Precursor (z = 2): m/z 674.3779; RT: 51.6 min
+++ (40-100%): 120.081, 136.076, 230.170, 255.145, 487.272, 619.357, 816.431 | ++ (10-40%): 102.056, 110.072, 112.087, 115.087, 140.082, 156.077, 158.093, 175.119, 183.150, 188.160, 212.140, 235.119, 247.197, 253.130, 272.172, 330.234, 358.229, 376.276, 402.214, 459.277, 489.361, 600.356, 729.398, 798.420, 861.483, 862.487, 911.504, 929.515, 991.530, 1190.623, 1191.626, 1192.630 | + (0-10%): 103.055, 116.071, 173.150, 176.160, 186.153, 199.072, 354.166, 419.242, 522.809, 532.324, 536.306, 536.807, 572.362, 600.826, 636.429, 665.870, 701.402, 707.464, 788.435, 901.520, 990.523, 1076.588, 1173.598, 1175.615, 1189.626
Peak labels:
175.119: y1 +R
272.172: y2 +P
419.242: y3 +F
532.324: y4 +L
619.357: y5 +S
861.483: y7 +LE
990.523: y8 +E
358.229: b1 +(tmt)-Q
487.272: b2 +E
600.356: b3 +L
729.398: b4 +E
816.431: b5 +S
929.515: b6 +L
1076.588: b7 +F
158.093: y1-NH3
255.145: y2-NH3
402.214: y3-NH3
798.420: b5-H2O
911.504: b6-H2O
330.234: a1
459.277: a2
572.362: a3
701.402: a4
788.435: a5
901.520: a6
665.870: p-NH3^2+
102.056: immonium E
112.087: immonium R-NH3
120.081: immonium F
230.170: tag ion
862.487: y7 isotope
Assignment: (tmt)-QELESLFPR
Probability: 99%
Other candidates: nothing close
Error: +1.1 ppm
Cleavages seen: 8 of 8
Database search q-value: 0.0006
Measured neutral mass: 1346.741 Da
Order not shown by the fragments: none

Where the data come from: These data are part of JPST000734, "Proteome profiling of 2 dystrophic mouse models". organism=Mus musculus. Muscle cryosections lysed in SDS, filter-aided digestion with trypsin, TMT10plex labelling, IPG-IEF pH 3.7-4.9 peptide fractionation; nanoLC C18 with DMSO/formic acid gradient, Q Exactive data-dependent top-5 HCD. The sample: strain: C57BL/6 background; material: tibialis anterior muscle; health: mixed: healthy and Duchenne muscular dystrophy models; time: 16 weeks of age; multiplexed genotypes: wild type, mdx, mdx52 (3 mice each); fraction: IEF fraction 46. Enzymatic digestion was performed using trypsin. Run on Q Exactive, fragmented with HCD.